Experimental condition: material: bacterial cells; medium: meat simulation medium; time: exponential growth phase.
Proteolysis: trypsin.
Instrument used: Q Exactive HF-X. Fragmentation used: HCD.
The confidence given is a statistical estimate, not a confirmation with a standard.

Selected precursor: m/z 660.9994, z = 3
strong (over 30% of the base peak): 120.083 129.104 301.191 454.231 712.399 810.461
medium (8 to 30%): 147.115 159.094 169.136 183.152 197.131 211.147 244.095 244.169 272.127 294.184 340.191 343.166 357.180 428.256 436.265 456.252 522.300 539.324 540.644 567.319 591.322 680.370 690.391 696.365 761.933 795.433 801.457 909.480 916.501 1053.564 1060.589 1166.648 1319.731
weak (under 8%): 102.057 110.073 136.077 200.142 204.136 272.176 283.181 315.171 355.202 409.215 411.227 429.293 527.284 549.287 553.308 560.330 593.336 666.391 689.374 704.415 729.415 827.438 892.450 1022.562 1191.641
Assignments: 147.115 (y1 +K); 294.184 (y2 +F); 409.215 (y3 +D); 522.300 (y4 +L); 593.336 (y5 +A); 680.370 (y6 +S); 827.438 (y7 +F); 200.142 (b2 +KA); 315.171 (b3 +D); 428.256 (b4 +I); 591.322 (b5 +Y); 690.391 (b6 +V); 129.104 (y1-H2O); 411.227 (b4-NH3); 120.083 (imm F); 136.077 (imm Y)
Candidate: KADIYVFDDSFSALDFK (confidence 99%)
Chemical formula: C93H133N19O29; Calculated mass: 1979.9517 Da; Mass error: +12.5 ppm; Matched intensity: 24%; Backbone bonds with an ion: 12 of 16; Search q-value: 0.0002; Protein match: ABC transporter ATP-binding protein (RAK27_01385, A0AAW9JX76); Location: 486-502; Precursor neutral mass: 1979.976 Da
Probably mixed in: VGNALPLENIPVGTVIHNIEMKPGK, 4+, precursor 660.88. Ions: 204.136 (y2); 301.191 (y3); 560.330 (y5); 689.374 (y6); 916.501 (y8); 1053.564 (y9); 1166.648 (y10)